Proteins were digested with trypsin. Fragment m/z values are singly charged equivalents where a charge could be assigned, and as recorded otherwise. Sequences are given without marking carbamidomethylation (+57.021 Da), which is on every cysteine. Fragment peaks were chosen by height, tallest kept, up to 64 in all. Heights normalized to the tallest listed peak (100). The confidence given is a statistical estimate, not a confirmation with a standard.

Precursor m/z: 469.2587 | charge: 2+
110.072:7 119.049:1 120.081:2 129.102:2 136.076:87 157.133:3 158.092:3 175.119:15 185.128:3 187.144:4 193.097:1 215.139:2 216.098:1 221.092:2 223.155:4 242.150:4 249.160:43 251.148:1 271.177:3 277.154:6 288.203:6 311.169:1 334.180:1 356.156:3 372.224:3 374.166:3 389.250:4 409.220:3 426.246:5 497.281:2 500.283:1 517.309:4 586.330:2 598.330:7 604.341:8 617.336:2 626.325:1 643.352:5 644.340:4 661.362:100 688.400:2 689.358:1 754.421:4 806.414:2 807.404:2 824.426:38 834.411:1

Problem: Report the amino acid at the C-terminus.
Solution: Arginine (R).

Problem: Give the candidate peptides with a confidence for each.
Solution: LYGSQTLR (99%)

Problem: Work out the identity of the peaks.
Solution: 661.362 y6, 136.076 immonium Y, 249.160 a2, 824.426 y7, 175.119 y1, 604.341 y5, 288.203 y2, 277.154 b2, 643.352 y6-H2O, 187.144 internal-TL-CO, 389.250 y3, 644.340 y6-NH3, 517.309 y4, 374.166 internal-GSQT, 158.092 y1-NH3, 271.177 y2-NH3, 372.224 y3-NH3, 806.414 y7-H2O, 221.092 internal-YG, 807.404 y7-NH3, 215.139 internal-TL, 586.330 y5-H2O, 334.180 b3, 500.283 y4-NH3, 193.097 internal-YG-CO, 216.098 internal-SQ